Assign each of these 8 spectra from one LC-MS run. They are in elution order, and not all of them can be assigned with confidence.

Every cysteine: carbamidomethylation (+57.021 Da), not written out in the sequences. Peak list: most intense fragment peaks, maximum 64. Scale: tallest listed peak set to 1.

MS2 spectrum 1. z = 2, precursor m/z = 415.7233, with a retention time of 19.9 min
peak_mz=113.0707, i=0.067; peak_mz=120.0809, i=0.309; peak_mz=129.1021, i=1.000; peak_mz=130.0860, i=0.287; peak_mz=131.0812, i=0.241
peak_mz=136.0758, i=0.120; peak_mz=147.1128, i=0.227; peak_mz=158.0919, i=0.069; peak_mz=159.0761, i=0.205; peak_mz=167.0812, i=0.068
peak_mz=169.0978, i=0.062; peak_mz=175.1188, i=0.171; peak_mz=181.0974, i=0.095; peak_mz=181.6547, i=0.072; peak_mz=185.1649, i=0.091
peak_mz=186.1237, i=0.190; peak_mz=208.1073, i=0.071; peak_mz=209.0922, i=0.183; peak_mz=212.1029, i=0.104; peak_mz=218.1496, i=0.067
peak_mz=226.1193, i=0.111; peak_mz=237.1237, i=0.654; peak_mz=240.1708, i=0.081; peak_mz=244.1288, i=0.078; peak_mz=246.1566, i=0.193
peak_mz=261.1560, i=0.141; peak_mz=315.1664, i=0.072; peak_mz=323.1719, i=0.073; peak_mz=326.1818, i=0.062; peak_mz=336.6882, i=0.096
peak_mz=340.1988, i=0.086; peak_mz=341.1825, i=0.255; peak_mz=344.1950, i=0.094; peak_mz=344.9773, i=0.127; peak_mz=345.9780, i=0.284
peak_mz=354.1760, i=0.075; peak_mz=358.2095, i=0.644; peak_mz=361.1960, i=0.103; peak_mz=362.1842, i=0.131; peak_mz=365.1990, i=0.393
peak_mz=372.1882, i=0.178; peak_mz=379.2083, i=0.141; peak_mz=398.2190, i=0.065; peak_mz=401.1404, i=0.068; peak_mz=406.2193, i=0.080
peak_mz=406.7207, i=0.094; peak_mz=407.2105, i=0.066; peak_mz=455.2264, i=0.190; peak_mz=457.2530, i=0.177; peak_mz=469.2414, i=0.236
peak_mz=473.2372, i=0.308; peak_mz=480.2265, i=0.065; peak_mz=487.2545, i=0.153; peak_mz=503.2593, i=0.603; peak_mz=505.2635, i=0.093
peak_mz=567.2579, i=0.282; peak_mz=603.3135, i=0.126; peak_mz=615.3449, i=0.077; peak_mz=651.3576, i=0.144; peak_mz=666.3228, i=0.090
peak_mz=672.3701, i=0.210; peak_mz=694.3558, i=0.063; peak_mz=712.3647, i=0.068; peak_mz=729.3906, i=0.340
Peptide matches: {"TGGKEPNK": "confident, 99%"}
Explained peaks:
| m/z | ion |
|---|---|
| 129.1021 | y1-H2O |
| 130.0860 | y1-NH3 |
| 131.0812 | a2 |
| 147.1128 | y1 |
| 159.0761 | b2 |
| 186.1237 | int GK |
| 212.1029 | int PN |
| 237.1237 | b5++ |
| 244.1288 | y4++ |
| 261.1560 | y2 |
| 315.1664 | int GKE |
| 326.1818 | b4-H2O |
| 336.6882 | y6++ |
| 340.1988 | y3-H2O |
| 341.1825 | y3-NH3 |
| 344.1950 | b4 |
| 358.2095 | y3 |
| 365.1990 | y7++ |
| 372.1882 | int GGKE |
| 406.7207 | precursor-H2O++ |
| 407.2105 | precursor-NH3++ |
| 455.2264 | b5-H2O |
| 469.2414 | y4-H2O |
| 473.2372 | b5 |
| 487.2545 | y4 |
| 615.3449 | y5 |
| 666.3228 | b7-H2O |
| 672.3701 | y6 |
| 712.3647 | y7-NH3 |
| 729.3906 | y7 |

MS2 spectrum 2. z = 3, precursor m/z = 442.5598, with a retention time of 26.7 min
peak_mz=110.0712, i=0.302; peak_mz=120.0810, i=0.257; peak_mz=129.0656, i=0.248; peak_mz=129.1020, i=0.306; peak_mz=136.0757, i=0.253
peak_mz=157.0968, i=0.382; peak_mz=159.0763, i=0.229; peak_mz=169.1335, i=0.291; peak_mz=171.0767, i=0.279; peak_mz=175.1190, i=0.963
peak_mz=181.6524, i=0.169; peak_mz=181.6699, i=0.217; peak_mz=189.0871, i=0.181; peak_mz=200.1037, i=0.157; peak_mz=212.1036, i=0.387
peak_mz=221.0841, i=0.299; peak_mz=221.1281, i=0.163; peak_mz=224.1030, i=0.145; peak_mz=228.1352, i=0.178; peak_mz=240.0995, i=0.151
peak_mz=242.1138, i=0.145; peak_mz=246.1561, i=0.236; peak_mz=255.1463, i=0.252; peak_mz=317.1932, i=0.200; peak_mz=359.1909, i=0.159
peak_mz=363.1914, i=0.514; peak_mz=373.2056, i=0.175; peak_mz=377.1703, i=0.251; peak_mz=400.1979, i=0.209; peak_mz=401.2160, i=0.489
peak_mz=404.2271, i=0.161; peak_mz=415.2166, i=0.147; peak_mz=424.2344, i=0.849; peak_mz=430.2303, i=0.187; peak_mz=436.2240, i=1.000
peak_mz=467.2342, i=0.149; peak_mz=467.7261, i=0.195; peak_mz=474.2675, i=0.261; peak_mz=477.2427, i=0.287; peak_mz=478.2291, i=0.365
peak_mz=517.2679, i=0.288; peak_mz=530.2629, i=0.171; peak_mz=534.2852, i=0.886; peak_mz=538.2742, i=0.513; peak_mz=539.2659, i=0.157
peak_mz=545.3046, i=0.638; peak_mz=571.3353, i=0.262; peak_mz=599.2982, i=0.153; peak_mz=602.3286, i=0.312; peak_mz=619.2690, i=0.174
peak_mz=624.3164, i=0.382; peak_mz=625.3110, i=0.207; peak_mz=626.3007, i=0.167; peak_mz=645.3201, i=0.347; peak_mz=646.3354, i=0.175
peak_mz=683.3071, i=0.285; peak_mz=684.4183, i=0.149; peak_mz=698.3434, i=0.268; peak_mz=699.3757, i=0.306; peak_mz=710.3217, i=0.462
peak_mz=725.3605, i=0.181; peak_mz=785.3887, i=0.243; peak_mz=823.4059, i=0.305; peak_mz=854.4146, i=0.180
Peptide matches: {"QEPVPERGDAAR selected as M+1": "probable, 85%"}
Explained peaks:
| m/z | ion |
|---|---|
| 175.1190 | y1 |
| 240.0995 | b2-H2O |
| 246.1561 | y2 |
| 317.1932 | y3 |
| 436.2240 | y8++ |
| 477.2427 | y9-NH3++ |
| 534.2852 | y10++ |
| 854.4146 | y8-NH3 |

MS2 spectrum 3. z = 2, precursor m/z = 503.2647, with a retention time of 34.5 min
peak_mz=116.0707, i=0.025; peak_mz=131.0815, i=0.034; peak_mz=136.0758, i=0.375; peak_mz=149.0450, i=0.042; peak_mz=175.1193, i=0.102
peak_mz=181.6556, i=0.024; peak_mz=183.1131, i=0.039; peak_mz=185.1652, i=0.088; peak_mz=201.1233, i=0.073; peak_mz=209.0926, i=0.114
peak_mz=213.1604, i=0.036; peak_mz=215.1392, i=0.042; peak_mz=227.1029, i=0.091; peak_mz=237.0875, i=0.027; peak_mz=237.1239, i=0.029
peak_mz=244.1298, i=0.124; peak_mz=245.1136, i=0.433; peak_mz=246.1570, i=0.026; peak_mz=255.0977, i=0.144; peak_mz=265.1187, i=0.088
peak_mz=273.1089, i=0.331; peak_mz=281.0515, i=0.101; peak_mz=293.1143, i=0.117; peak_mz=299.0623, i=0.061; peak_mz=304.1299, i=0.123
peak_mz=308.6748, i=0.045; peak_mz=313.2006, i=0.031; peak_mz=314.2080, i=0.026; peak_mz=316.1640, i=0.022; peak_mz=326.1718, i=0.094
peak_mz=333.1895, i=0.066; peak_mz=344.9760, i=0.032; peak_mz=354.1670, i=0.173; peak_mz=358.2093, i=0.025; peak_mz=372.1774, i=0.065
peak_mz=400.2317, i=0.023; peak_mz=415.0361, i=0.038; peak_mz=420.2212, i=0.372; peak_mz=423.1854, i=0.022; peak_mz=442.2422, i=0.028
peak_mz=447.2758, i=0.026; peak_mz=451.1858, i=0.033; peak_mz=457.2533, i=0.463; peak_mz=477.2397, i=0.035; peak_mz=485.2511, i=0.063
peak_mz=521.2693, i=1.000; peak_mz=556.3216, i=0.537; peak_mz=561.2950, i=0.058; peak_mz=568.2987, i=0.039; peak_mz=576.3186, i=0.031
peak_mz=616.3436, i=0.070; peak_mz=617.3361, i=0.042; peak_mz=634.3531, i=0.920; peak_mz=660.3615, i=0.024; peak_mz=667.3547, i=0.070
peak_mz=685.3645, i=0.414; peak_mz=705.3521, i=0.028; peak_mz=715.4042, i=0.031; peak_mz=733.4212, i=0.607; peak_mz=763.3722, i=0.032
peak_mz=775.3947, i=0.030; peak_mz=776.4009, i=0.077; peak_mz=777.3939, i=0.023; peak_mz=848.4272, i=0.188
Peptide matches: {"TARAAGGSASR selected as M+1": "possible, 40%"}
Explained peaks:
| m/z | ion |
|---|---|
| 175.1193 | y1 |
| 316.1640 | y3-NH3 |
| 333.1895 | y3 |
| 400.2317 | b4 |
| 420.2212 | y4 |
| 477.2397 | y5 |

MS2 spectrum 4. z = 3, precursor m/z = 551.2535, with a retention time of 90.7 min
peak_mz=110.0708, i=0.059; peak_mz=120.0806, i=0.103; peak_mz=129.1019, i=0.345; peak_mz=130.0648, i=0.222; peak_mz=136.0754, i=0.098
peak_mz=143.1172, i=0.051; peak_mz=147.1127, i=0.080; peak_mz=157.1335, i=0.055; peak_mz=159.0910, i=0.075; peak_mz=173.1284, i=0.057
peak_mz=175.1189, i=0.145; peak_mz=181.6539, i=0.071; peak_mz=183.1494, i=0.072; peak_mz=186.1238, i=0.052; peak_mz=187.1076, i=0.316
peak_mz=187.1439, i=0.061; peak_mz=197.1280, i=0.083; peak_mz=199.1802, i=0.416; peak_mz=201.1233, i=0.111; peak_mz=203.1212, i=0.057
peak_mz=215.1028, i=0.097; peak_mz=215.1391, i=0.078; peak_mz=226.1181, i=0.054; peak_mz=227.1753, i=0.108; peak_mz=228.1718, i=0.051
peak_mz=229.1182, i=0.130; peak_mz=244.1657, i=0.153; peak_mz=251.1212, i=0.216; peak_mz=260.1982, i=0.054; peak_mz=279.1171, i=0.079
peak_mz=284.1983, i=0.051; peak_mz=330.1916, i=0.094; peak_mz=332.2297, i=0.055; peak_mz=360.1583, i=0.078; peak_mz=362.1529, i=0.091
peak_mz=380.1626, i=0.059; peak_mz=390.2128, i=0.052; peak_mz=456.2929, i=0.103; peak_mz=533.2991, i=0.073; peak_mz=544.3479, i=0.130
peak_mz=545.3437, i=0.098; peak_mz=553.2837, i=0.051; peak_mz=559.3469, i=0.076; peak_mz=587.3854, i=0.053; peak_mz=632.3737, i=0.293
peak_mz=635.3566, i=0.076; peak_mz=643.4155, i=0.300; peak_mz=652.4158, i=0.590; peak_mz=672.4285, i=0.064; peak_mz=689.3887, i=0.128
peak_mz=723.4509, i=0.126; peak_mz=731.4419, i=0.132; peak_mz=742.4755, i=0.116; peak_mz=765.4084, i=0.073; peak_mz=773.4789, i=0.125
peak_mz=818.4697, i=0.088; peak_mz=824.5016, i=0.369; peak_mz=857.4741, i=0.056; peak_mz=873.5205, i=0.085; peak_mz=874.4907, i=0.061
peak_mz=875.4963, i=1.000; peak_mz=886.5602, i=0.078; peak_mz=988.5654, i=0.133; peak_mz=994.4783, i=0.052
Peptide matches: {"VDQWEPDEVYWGK selected as M+1": "possible, 60%"}
Explained peaks:
| m/z | ion |
|---|---|
| 129.1019 | y1-H2O |
| 136.0754 | immonium Y |
| 147.1127 | y1 |
| 159.0910 | immonium W |
| 186.1238 | y2-H2O |
| 187.1076 | a2 |
| 215.1028 | b2 |
| 390.2128 | y3 |
| 553.2837 | y4 |

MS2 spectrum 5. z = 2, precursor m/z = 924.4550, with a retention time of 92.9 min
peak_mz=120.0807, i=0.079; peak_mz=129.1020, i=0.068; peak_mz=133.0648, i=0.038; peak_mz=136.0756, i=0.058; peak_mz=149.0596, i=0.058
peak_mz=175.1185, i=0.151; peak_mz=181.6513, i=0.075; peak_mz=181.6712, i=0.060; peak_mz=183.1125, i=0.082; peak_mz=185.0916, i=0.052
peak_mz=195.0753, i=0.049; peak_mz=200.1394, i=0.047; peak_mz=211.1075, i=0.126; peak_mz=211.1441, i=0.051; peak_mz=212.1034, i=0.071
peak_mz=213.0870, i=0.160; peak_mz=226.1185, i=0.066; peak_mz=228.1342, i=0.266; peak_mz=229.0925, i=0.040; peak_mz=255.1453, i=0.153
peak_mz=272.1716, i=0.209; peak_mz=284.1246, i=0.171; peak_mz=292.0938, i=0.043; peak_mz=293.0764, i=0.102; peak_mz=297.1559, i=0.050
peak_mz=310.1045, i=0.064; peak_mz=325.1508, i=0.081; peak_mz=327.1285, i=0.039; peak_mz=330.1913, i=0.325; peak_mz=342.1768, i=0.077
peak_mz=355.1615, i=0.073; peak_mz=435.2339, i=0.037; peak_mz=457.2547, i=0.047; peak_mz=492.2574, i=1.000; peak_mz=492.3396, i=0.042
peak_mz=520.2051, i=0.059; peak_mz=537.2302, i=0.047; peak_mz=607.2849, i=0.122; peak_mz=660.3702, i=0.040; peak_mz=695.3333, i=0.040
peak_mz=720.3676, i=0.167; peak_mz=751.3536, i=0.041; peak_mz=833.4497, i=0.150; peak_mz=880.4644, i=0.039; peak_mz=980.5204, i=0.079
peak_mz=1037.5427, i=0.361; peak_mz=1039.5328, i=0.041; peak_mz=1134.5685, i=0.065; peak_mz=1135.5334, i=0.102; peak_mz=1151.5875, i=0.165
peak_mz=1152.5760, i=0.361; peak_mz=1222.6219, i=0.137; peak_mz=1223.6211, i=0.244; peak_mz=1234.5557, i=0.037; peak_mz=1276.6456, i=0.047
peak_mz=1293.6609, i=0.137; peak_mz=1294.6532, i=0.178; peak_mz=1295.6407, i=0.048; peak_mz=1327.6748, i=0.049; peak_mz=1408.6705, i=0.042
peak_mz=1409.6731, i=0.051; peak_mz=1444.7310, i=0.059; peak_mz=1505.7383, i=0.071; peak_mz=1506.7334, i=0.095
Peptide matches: {"LNNPDAAN(deam)GFILDGYPR": "possible, 45%", "LNNPDAANGFILDGYPR selected as M+1": "possible, 40%"}
The extra dalton could be deamidation or an isotope peak.
Explained peaks (best match):
| m/z | ion |
|---|---|
| 120.0807 | immonium F |
| 136.0756 | immonium Y |
| 175.1185 | y1 |
| 185.0916 | int PD-CO |
| 200.1394 | a2 |
| 211.1075 | b2-NH3 |
| 212.1034 | int NP |
| 213.0870 | int PD |
| 228.1342 | b2 |
| 229.0925 | int NN |
| 255.1453 | y2-NH3 |
| 272.1716 | y2 |
| 284.1246 | int PDA |
| 325.1508 | b3-NH3 |
| 327.1285 | int NPD |
| 342.1768 | b3 |
| 355.1615 | int PDAA |
| 435.2339 | y3 |
| 492.2574 | y4 |
| 537.2302 | b5-NH3 |
| 607.2849 | y5 |
| 720.3676 | y6 |
| 833.4497 | y7 |
| 980.5204 | y8 |
| 1037.5427 | y9 |
| 1134.5685 | y10-H2O |
| 1135.5334 | y10-NH3 |
| 1152.5760 | y10 |
| 1223.6211 | y11 |
| 1276.6456 | y12-H2O |
| 1294.6532 | y12 |
| 1409.6731 | y13 |
| 1506.7334 | y14 |

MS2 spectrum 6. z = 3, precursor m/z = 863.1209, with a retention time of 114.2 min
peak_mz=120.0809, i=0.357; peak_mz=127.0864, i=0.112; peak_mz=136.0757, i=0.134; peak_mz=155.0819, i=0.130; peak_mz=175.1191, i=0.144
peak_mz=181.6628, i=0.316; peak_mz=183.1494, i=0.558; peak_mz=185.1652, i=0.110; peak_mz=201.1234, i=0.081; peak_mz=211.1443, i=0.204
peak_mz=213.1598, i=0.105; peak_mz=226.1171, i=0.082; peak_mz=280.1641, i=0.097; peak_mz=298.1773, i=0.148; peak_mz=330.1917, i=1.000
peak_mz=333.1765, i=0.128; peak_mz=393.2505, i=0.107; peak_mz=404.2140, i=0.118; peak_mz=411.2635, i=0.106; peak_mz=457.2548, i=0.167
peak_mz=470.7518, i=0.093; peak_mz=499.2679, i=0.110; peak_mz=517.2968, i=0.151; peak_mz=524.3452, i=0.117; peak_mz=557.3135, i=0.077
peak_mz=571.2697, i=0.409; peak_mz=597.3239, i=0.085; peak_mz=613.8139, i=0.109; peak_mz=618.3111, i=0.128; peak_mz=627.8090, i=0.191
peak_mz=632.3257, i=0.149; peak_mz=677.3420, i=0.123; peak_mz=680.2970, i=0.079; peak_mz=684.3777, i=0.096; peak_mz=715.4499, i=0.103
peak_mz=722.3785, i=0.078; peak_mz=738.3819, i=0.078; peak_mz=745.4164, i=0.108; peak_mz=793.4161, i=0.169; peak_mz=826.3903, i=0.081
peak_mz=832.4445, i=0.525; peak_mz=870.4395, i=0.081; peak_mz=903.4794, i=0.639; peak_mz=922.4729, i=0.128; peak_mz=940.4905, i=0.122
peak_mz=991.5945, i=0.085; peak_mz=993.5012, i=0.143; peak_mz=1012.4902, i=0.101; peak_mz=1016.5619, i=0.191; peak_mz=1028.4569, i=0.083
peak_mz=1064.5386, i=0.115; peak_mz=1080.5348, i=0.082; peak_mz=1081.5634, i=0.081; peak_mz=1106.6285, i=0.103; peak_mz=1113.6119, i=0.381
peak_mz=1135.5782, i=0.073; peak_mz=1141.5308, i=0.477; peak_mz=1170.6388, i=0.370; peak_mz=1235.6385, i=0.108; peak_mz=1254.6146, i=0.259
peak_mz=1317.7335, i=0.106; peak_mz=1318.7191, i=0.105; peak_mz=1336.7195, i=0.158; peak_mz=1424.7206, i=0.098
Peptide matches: {"PISILCANAGTATFGPIASLDLAGEK": "confident, 99%"}
Explained peaks:
| m/z | ion |
|---|---|
| 120.0809 | immonium F |
| 127.0864 | int GP-CO |
| 155.0819 | int GP |
| 183.1494 | a2 |
| 201.1234 | int IS |
| 211.1443 | b2 |
| 280.1641 | b3-H2O |
| 298.1773 | b3 |
| 333.1765 | y3 |
| 393.2505 | b4-H2O |
| 404.2140 | y4 |
| 411.2635 | b4 |
| 517.2968 | y5 |
| 524.3452 | b5 |
| 557.3135 | y11++ |
| 597.3239 | int PIASLD |
| 632.3257 | y6 |
| 684.3777 | b6 |
| 745.4164 | y7 |
| 832.4445 | y8 |
| 903.4794 | y9 |
| 922.4729 | b9-H2O |
| 940.4905 | b9 |
| 1016.5619 | y10 |
| 1080.5348 | b11-H2O |
| 1113.6119 | y11 |
| 1170.6388 | y12 |

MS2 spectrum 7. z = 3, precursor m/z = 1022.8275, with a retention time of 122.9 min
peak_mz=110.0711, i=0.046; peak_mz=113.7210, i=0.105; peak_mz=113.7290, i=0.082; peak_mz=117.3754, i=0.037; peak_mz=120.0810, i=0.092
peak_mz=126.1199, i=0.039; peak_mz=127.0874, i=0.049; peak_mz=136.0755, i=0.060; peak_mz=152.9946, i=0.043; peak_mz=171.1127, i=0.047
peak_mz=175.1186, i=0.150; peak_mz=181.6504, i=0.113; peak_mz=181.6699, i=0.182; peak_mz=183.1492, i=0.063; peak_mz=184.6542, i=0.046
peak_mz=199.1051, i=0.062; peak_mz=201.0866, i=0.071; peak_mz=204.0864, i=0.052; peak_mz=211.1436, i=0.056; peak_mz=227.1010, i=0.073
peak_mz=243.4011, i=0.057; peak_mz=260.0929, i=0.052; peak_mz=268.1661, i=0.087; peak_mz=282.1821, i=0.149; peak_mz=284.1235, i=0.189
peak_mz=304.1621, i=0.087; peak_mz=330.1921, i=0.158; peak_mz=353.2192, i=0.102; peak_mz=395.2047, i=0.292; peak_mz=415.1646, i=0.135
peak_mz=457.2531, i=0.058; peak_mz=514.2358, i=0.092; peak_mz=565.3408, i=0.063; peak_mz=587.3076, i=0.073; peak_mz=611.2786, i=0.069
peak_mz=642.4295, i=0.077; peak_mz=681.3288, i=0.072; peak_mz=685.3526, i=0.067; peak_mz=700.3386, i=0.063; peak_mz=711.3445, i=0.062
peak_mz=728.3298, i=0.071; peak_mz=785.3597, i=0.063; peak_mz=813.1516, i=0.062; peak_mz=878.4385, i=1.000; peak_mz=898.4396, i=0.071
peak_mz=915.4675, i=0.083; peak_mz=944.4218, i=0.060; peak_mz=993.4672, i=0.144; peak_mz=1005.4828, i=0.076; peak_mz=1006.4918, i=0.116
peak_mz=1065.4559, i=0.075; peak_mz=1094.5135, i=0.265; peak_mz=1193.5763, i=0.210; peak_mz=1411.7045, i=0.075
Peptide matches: {"MNTDVLAGLMAELPEGMVVTDPAVTDGYR selected as M+1": "probable, 90%"}
Explained peaks:
| m/z | ion |
|---|---|
| 136.0755 | immonium Y |
| 171.1127 | int GL |
| 175.1186 | y1 |
| 183.1492 | int LP-CO |
| 201.0866 | int AE |
| 211.1436 | int LP |
| 227.1010 | int PE |
| 268.1661 | int PAV |
| 284.1235 | int PEG |
| 395.2047 | y3 |
| 415.1646 | int PEGM |
| 514.2358 | int PEGMV |
| 611.2786 | y5 |
| 728.3298 | b7-NH3 |
| 785.3597 | b8-NH3 |
| 878.4385 | y8 |
| 898.4396 | b9-NH3 |
| 915.4675 | b9 |
| 993.4672 | y9 |
| 1094.5135 | y10 |
| 1193.5763 | y11 |

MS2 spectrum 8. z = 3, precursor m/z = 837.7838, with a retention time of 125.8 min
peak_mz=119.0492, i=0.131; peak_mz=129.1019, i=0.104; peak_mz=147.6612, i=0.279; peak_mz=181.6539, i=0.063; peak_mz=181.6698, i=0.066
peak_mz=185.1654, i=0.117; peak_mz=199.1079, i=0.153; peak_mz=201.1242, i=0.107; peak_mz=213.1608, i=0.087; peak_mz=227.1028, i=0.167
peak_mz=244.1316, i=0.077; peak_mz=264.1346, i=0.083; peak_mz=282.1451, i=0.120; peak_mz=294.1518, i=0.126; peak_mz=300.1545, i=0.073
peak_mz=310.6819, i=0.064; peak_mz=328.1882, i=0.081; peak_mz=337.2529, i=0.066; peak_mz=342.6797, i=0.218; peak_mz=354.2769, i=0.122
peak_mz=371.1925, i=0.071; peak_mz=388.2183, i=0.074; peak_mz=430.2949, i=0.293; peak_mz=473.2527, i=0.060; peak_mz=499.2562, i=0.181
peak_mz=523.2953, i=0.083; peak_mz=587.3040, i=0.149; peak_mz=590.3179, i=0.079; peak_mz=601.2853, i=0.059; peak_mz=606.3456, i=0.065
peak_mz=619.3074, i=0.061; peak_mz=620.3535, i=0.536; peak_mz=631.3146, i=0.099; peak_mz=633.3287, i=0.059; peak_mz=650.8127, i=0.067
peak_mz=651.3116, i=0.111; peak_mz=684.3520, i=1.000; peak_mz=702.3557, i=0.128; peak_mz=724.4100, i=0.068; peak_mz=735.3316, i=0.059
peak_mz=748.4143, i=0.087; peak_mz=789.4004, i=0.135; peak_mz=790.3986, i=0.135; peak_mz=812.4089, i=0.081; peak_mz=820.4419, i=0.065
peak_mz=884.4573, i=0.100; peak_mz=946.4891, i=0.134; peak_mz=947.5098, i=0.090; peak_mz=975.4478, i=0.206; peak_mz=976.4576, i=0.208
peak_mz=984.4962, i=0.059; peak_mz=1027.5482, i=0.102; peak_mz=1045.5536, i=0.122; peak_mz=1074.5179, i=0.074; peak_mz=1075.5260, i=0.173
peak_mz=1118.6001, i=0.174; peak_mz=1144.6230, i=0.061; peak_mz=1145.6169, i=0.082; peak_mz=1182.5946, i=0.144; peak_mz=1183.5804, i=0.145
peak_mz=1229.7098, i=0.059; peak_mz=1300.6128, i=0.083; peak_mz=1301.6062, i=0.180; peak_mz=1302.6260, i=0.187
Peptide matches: {"VGSIFDIVDVVLAPTTAQPPPM(ox)AR selected as M+1": "probable, 90%"}
Explained peaks:
| m/z | ion |
|---|---|
| 129.1019 | a2 |
| 244.1316 | b3 |
| 282.1451 | int PTT-H2O |
| 294.1518 | y5++ |
| 300.1545 | int PTT |
| 310.6819 | y6-CH4SO++ |
| 328.1882 | int DIV |
| 342.6797 | y6++ |
| 371.1925 | int APTT |
| 523.2953 | y5-CH4SO |
| 587.3040 | y5 |
| 619.3074 | b6 |
| 620.3535 | y6-CH4SO |
| 684.3520 | y6 |
| 748.4143 | y7-CH4SO |
| 812.4089 | y7 |
| 946.4891 | b9 |
| 984.4962 | y9 |
| 1027.5482 | b10-H2O |
| 1045.5536 | b10 |
| 1118.6001 | y11-CH4SO |
| 1144.6230 | b11 |
| 1145.6169 | b11 M+1 |
| 1182.5946 | y11 |

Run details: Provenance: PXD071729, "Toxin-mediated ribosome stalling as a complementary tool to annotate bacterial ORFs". The biological source of the sample is Mycobacterium tuberculosis H37Rv. Proteins were subjected to digestion with trypsin. Data were collected on Orbitrap Eclipse.